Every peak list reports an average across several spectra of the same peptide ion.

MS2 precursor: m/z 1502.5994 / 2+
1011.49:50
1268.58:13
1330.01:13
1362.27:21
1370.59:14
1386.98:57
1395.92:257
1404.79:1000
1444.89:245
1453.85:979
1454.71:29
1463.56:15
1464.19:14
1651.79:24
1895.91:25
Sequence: LQEGS(ph)VC(cam)RS(ph)TKDIDEDNYNNEETK, 30%; LQEGS(ph)VC(cam)RST(ph)KDIDEDNYNNEETK, 15%; LQEGSVC(cam)RS(ph)T(ph)KDIDEDNYNNEETK, 15%
Peak identities under the best match: 1011.49 -> y8, 1330.01 -> b22-H3PO4^2, 1370.59 -> y11, 1453.85 -> precursor-H3PO4^2, 1651.79 -> b14-H3PO4, 1895.91 -> b16-H3PO4

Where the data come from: Source organism: Plasmodium falciparum. MS/MS fragmentation: CID. Low-resolution MS/MS; allow 0.5 m/z on fragment masses.